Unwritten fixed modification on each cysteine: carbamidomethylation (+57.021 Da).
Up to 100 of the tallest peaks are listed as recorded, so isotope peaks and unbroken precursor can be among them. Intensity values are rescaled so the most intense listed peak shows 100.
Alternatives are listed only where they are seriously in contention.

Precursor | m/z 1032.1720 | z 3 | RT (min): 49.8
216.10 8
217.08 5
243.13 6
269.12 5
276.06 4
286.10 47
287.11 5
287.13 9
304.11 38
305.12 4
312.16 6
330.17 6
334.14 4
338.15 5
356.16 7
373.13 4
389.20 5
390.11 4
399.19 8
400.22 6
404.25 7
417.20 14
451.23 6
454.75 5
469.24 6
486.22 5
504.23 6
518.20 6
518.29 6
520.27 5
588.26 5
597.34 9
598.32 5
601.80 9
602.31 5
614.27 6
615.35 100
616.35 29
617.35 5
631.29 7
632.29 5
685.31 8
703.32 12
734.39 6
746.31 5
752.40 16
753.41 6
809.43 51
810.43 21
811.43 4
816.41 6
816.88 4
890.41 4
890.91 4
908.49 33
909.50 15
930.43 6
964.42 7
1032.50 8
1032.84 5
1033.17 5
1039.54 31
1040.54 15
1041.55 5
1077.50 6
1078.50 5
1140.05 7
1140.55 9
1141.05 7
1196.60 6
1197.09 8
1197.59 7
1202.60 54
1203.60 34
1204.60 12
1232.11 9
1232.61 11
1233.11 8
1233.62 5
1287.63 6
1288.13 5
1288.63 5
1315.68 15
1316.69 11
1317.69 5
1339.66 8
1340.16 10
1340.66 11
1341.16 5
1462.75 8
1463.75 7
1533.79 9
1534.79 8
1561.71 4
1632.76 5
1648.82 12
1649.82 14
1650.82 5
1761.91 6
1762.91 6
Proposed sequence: SSELSQALCDNKIDAFIYMVGHPNGSIK (prob. 99%)
Calculated monoisotopic mass: 3093.4900 Da
Intensity explained: 92%
Bond coverage: 19 of 27
Species: Aliivibrio salmonicida
Measured neutral mass: 3093.494 Da
Stretches of unproven order: S1-E3, C9-K12, G25-K28
Ions assigned: 404.25 = y4, 518.29 = y5, 615.35 = y6, 752.40 = y7, 809.43 = y8, 908.49 = y9, 454.75 = y9^2+, 1039.54 = y10, 520.27 = y10^2+, 1202.60 = y11, 601.80 = y11^2+, 1315.68 = y12, 1462.75 = y13, 1533.79 = y14, 1648.82 = y15, 1761.91 = y16, 1140.05 = y20^2+, 1196.60 = y21^2+, 1232.11 = y22^2+, 1339.66 = y24^2+, 304.11 = b3, 417.20 = b4, 504.23 = b5, 703.32 = b7, 816.41 = b8, 1561.71 = b14, 1632.76 = b15, 816.88 = b15^2+, 890.41 = b16^2+, 597.34 = y6-H2O, 598.32 = y6-NH3, 734.39 = y7-H2O, 1287.63 = y23-NH3^2+, 286.10 = b3-H2O, 399.19 = b4-H2O, 486.22 = b5-H2O, 685.31 = b7-H2O, 389.20 = a4, 216.10 = int(SQ), 217.08 = int(SE), 243.13 = int(EL), 269.12 = int(PNG), 276.06 = int(CD), 287.13 = int(SQA), 312.16 = int(SEL-H2O), 330.17 = int(SEL), 334.14 = int(DAF), 356.16 = int(PNGS), 390.11 = int(CDN), 400.22 = int(LSQA), 469.24 = int(PNGSI), 518.20 = int(CDNK), 287.11 = b3-H2O M+1, 305.12 = b3 M+1, 602.31 = y11^2+ M+1, 616.35 = y6 M+1, 617.35 = y6 M+2, 753.41 = y7 M+1, 810.43 = y8 M+1, 811.43 = y8 M+2, 890.91 = b16^2+ M+1, 909.50 = y9 M+1, 1040.54 = y10 M+1, 1041.55 = y10 M+2, 1140.55 = y20^2+ M+1, 1141.05 = y20^2+ M+2, 1197.09 = y21^2+ M+1, 1197.59 = y21^2+ M+2, 1203.60 = y11 M+1, 1204.60 = y11 M+2, 1232.61 = y22^2+ M+1, 1233.11 = y22^2+ M+2, 1233.62 = y22^2+ M+3, 1288.13 = y23-NH3^2+ M+1, 1288.63 = y23-NH3^2+ M+2, 1316.69 = y12 M+1, 1317.69 = y12 M+2, 1340.16 = y24^2+ M+1, 1340.66 = y24^2+ M+2, 1341.16 = y24^2+ M+3, 1463.75 = y13 M+1, 1534.79 = y14 M+1, 1649.82 = y15 M+1, 1650.82 = y15 M+2, 1762.91 = y16 M+1

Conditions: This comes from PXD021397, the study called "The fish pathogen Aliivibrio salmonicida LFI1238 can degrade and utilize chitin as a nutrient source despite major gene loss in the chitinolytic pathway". Origin (species): Aliivibrio salmonicida LFI1238. Sample details: strain: LFI1238; medium: minimal medium with 1% beta-chitin as sole carbon source; time: mid-exponential phase. The enzyme used for digestion was trypsin. Instrument: Q Exactive; fragmentation: HCD.